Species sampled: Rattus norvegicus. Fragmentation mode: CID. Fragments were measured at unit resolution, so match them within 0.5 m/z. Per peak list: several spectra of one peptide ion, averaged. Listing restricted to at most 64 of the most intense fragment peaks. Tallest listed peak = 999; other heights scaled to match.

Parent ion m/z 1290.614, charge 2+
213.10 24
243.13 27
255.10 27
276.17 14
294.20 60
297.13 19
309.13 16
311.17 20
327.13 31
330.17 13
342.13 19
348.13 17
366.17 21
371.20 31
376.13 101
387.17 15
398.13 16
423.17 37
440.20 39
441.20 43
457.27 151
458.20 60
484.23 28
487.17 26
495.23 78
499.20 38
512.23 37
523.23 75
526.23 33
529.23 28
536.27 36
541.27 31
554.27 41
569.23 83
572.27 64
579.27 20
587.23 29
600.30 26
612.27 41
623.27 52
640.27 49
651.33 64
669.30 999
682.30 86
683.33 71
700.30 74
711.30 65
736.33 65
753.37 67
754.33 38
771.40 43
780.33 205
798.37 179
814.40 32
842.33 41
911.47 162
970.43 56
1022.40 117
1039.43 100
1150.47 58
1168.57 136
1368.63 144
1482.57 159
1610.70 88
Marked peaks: b_2 at 243.13, y_2-H2O at 276.17, y_2 at 294.20, b_5-NH3 at 441.20, y_3 at 457.27, b_5 at 458.20, a_6 at 487.17, y_4-H2O at 554.27, y_4 at 572.27, b_7-NH3 at 612.27, y_5-H2O at 651.33, y_5 at 669.30, b_8-H2O at 682.30, b_8 at 700.30, b_9-H2O at 753.37, b_9 at 771.40, y_6-H2O at 780.33, y_6 at 798.37, a_10 at 814.40, b_10 at 842.33, y_7 at 911.47, b_11 at 970.43, y_8-NH3 at 1022.40, y_8 at 1039.43, y_9-H2O at 1150.47, y_9 at 1168.57, y_11 at 1368.63, y_12 at 1482.57, y_13 at 1610.70
Peptide call: IEGGTGNAAAQQNSLEQLEPDYFK (99%)
Modified residues: none
Monoisotopic mass: 2579.2140 Da
Bond coverage: 16 of 23
Protein: Receptor-binding cancer antigen expressed on SiSo cells (Ebag9, Q5PQP2)
Residues: 73-96
Residues the ladder does not order: I1-E2, G3-T5, G6-A8, S14-L15, F23-K24